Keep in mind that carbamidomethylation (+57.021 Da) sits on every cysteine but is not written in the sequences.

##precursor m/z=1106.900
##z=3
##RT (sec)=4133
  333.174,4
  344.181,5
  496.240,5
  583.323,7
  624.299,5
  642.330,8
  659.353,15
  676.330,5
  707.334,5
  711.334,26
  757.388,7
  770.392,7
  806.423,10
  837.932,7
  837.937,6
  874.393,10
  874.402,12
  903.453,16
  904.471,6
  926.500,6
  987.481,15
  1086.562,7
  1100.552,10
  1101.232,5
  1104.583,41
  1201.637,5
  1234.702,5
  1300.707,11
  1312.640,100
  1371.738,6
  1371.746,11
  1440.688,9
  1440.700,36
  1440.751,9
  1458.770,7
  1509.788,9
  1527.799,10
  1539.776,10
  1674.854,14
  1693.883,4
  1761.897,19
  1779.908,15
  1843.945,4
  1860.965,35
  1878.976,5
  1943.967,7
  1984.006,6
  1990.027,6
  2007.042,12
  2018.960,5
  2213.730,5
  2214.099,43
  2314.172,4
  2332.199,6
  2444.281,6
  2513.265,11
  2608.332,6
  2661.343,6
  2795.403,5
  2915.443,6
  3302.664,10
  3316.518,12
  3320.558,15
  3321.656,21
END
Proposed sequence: IGFNAGVFANIPVASSFSVQPEVLYSQYGEK [secure]
Modified residues: none
Monoisotopic mass: 3317.6608 Da
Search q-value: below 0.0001
Assigned peaks:
333.174  y3
496.240  y4
624.299  y5
642.330  b7-NH3
659.353  b7
711.334  y6
770.392  y13²⁺
806.423  b8
874.393  y7
987.481  y8
1101.232  precursor-NH3³⁺
1104.583  b11
1201.637  b12
1300.707  b13
1312.640  y11
1371.746  b14
1440.700  y12
1440.751  b15-H2O
1458.770  b15
1527.799  b16-H2O
1539.776  y13
1674.854  b17-H2O
1761.897  b18-H2O
1779.908  b18
1860.965  b19-H2O
1878.976  b19
1990.027  b20-NH3
2007.042  b20
2018.960  y18
2314.172  b23-H2O
2332.199  b23
2513.265  y23
2608.332  b25

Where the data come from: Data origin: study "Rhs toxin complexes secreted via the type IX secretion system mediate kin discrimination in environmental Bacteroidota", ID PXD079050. The origin of the sample is Chryseobacterium nematophagum. Sample conditions: material: culture supernatant (secreted proteins); time: overnight culture; extract: TCA precipitation. Proteolysis was carried out with trypsin. Acquired on timsTOF HT.